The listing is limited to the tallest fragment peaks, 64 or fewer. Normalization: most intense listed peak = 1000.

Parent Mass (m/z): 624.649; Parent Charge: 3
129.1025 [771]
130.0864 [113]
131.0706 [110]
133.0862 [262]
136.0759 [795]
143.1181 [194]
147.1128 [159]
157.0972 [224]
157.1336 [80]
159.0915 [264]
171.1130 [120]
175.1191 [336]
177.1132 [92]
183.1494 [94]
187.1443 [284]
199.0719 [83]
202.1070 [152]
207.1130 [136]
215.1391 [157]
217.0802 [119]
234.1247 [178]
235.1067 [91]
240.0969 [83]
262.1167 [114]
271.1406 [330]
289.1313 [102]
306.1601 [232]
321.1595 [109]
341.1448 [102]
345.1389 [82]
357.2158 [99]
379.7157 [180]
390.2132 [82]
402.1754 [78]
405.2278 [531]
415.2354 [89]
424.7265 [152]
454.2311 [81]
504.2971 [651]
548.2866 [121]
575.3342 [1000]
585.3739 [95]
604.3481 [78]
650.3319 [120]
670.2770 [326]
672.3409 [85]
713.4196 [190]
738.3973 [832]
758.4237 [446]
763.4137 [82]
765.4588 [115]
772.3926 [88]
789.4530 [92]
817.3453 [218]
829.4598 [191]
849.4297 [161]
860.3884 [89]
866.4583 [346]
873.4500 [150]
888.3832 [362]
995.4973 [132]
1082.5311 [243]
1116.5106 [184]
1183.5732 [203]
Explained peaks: a2 129.10 | Y immonium 136.08 | internal AV-CO 143.12 | b2 157.10 | internal AV 171.11 | y1 175.12 | internal TL-CO 187.14 | internal SE-H2O 199.07 | internal YA-CO 207.11 | internal TL 215.14 | internal SE 217.08 | internal NF-CO 234.12 | internal YA 235.11 | internal NF 262.12 | b3 271.14 | y2-NH3 289.13 | y2 306.16 | internal SEQ 345.14 | y3 405.23 | y4 504.30 | y5 575.33 | b7-NH3 672.34 | y6 738.40 | b8-H2O 772.39 | y7-NH3 849.43 | y7 866.46 | y8 995.50 | y9 1082.53 | y10 1183.57
ID: GVNFGTLTSEQYAVVMR
Estimated probability: 99%
Mods: none
Formula: C82H130N22O26S
Theoretical neutral mass: 1870.9247 Da
Explained intensity: 62%
Bond coverage: 12 of 16
Species: Ectocarpus siliculosus
Neutral mass: 1870.925 Da

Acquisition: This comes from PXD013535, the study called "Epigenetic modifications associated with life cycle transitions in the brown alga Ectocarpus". The biological source of the sample is Ectocarpus siliculosus. Recorded for this sample: strain: Ec32; material: histones from isolated nuclei; extract: acid-extracted histones, SDS-PAGE gel band, protease digest. Digestion of the proteins employed trypsin. Precursors were fragmented using HCD; instrument: Q Exactive HF-X.